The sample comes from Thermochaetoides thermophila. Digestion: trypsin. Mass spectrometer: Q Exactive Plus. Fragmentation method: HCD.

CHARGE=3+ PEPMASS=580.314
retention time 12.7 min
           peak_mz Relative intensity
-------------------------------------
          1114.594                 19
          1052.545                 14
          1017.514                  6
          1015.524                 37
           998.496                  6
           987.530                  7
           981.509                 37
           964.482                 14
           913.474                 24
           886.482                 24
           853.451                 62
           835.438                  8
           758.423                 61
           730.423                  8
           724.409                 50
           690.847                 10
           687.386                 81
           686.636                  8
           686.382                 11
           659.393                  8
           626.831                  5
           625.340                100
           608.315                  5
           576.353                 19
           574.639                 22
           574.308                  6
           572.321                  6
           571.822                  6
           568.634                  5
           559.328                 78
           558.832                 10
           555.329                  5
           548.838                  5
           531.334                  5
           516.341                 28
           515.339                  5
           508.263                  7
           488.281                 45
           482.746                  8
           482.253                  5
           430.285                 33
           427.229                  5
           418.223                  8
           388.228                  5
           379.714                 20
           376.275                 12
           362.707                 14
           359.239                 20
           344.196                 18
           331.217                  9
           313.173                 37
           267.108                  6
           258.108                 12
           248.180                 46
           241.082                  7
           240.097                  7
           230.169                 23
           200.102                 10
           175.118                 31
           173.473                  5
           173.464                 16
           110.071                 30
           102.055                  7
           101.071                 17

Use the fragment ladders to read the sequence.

Precursor record: m/z 580.314 | charge 3+ | neutral mass 1737.920 Da.

Beginning at water plus a proton (19.018), read the y ions from the C-terminus:
y1 175.118: +156.100 = R
y3 359.239: +184.121 = maybe A + L/I; order not shown
y4 488.281: +129.042 = E
y5 625.340: +137.059 = H
y6 724.409: +99.069 = V
y7 853.451: +129.042 = E
y8 981.509: +128.058 = Q
y9 1052.545: +71.036 = A
Step from the final y ion to the whole peptide (MH+): 686.38 = unidentified residues

For the b series, read from the N-terminus and start from a proton (1.007):
b1 331.217: +330.210 = T with the terminal +229.16
b2 430.285: +99.068 = V
b3 559.328: +129.043 = E
b4 687.386: +128.058 = Q
b5 758.423: +71.037 = A
b6 886.482: +128.059 = Q
b7 1015.524: +129.042 = E
b8 1114.594: +99.070 = V

Sequence with mass gaps: [TMT6plex]-TVEQAQEVHE<184.121>R.

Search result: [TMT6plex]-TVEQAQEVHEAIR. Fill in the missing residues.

AI weighs 184.121, for the gap of 184.121.
Whole peptide: calculated 1737.921 Da, measured 1737.920.

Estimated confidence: 99%
Peak assignments: 175.118 = y1 | 359.239 = y3 | 488.281 = y4 | 625.340 = y5 | 313.173 = y5²⁺ | 724.409 = y6 | 362.707 = y6²⁺ | 853.451 = y7 | 427.229 = y7²⁺ | 981.509 = y8 | 1052.545 = y9 | 331.217 = b1 | 430.285 = b2 | 559.328 = b3 | 687.386 = b4 | 758.423 = b5 | 886.482 = b6 | 1015.524 = b7 | 1114.594 = b8 | 690.847 = b10²⁺ | 608.315 = y5-NH3 | 835.438 = y7-H2O | 418.223 = y7-H2O²⁺ | 964.482 = y8-NH3 | 482.253 = y8-H2O²⁺ | 482.746 = y8-NH3²⁺ | 998.496 = b7-NH3 | 531.334 = a3 | 659.393 = a4 | 730.423 = a5 | 987.530 = a7 | 574.308 = precursor-H2O³⁺ | 574.639 = precursor-NH3³⁺ | 200.102 = int. QA | 240.097 = int. EQ-H2O | 258.108 = int. EQ | 267.108 = int. HE | 101.071 = Imm-Q | 102.055 = Imm-E | 110.071 = Imm-H | 230.169 = cleaved tag